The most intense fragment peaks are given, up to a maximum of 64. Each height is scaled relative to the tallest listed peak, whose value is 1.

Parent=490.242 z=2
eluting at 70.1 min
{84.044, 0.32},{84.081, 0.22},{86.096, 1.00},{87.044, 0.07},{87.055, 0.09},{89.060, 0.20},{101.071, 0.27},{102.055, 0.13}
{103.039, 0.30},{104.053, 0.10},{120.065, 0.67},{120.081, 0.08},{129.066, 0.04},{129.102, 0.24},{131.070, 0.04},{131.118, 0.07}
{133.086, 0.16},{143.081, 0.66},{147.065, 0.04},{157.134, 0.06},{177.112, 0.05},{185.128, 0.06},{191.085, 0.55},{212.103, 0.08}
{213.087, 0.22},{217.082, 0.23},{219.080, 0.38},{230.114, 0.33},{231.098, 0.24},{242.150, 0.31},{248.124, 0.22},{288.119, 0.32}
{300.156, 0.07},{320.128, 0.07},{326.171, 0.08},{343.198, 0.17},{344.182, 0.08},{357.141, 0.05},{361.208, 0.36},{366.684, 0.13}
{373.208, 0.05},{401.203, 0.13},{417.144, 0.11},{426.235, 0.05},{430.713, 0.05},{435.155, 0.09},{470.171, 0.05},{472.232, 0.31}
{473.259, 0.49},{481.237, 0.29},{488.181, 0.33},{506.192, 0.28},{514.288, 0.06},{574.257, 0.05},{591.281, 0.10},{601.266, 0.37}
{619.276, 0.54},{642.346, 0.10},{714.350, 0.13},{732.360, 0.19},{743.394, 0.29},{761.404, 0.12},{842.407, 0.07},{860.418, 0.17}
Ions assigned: 120.065 y1 +T, 248.124 y2 +Q, 361.208 y3 +L, 761.404 y7, 219.080 b2 +SM, 320.128 b3 +T, 435.155 b4 +D, 506.192 b5 +A, 619.276 b6 +I, 732.360 b7 +L, 860.418 b8 +Q, 102.055 y1-H2O, 230.114 y2-H2O, 231.098 y2-NH3, 343.198 y3-H2O, 344.182 y3-NH3, 642.346 y6-H2O, 743.394 y7-H2O, 417.144 b4-H2O, 488.181 b5-H2O, 601.266 b6-H2O, 714.350 b7-H2O, 842.407 b8-H2O, 191.085 a2, 591.281 a6, 481.237 precursor-H2O²⁺, 157.134 internal AI-CO, 185.128 internal AI, 217.082 internal TD, 242.150 internal LQ, 288.119 internal TDA, 300.156 internal DAI, 401.203 internal TDAI, 84.044 imm. Q-NH3, 86.096 imm. L/I, 101.071 imm. Q, 104.053 imm. M
First choice: SMTDAILQT 99%
Modified residues: none
Cleavages seen: 7 of 8
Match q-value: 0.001
Protein match: Guanylate-binding protein 1 (GBP1, P32455)
Protein positions: 470-478
Protein's organism: Homo sapiens
Neutral mass: 978.469 Da

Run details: Source organism: Homo sapiens. Conditions of this sample: run type: fraction series; strain: SK-N-MC expressing HLA-A*02:01; material: cells; health: Ewing sarcoma; treatment: interferon gamma; dose: 100 IU/mL; time: 24 h; extract: HLA class I peptides (bb7.2 immunoprecipitation); fraction: 8. Protease: none. The spectra come from Orbitrap Fusion, and fragmentation was by HCD.